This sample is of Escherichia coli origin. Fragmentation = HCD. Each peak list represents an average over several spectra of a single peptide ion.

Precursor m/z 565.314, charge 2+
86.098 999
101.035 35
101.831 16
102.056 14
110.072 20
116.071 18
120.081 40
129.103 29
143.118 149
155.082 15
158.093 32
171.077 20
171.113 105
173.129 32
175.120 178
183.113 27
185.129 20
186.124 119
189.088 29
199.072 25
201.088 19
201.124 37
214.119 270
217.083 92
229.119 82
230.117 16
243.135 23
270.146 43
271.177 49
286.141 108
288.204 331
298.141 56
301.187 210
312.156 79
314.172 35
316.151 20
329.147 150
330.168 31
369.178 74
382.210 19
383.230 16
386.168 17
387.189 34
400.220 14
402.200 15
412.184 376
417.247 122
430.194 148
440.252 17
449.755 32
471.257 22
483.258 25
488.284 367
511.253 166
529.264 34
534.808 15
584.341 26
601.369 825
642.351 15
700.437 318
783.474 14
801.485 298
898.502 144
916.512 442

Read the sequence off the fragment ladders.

Neutral precursor mass: 1128.613 Da, from m/z 565.314 at charge 2+.

y-ion ladder, read starting at the C-terminus, from H2O plus a proton (19.018):
y1 175.120: +156.102 = R
y2 288.204: +113.084 = L/I
y3 417.247: +129.043 = E
y4 488.284: +71.037 = A
y5 601.369: +113.085 = L/I
y6 700.437: +99.068 = V
y7 801.485: +101.048 = T
y8 916.512: +115.027 = D
MH+ exceeds the last y ion by 213.11, corresponding to a mass that would fit G + R, or N + V

b ladder, starting at 1.007 for a proton, read from the N-terminus:
b1 101.035: +100.028 = G with the terminal +43.01
b2 214.119: +113.084 = L/I
b3 329.147: +115.028 = D
b4 430.194: +101.047 = T
b5 529.264: +99.070 = V
b6 642.351: +113.087 = L/I

The peptide assignment is [Carbamyl]-GIDTVLAELR, for which the calculated mass is 1128.614 Da. The steps do not tell L from I, so the letters chosen there are not shown by the ladders.

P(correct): 99%
Ions assigned: 175.12 = y1 | 288.20 = y2 | 417.25 = y3 | 488.28 = y4 | 601.37 = y5 | 301.19 = y5 2+ | 700.44 = y6 | 801.49 = y7 | 916.51 = y8 | 101.04 = b1 | 214.12 = b2 | 329.15 = b3 | 430.19 = b4 | 529.26 = b5 | 642.35 = b6 | 158.09 = y1-NH3 | 271.18 = y2-NH3 | 400.22 = y3-NH3 | 471.26 = y4-NH3 | 584.34 = y5-NH3 | 783.47 = y7-H2O | 898.50 = y8-H2O | 449.76 = y8-H2O 2+ | 412.18 = b4-H2O | 511.25 = b5-H2O | 186.12 = a2 | 402.20 = a4 | 173.13 = TV-CO internal | 183.11 = TV-H2O internal | 185.13 = LA internal | 189.09 = DT-CO internal | 199.07 = DT-H2O internal | 201.09 = AE internal | 201.12 = TV internal | 217.08 = DT internal | 229.12 = ID internal | 243.14 = EL internal | 298.14 = DTV-H2O internal | 312.16 = IDT-H2O internal | 314.17 = LAE internal | 316.15 = DTV internal | 330.17 = IDT internal | 86.10 = immonium L/I | 102.06 = immonium E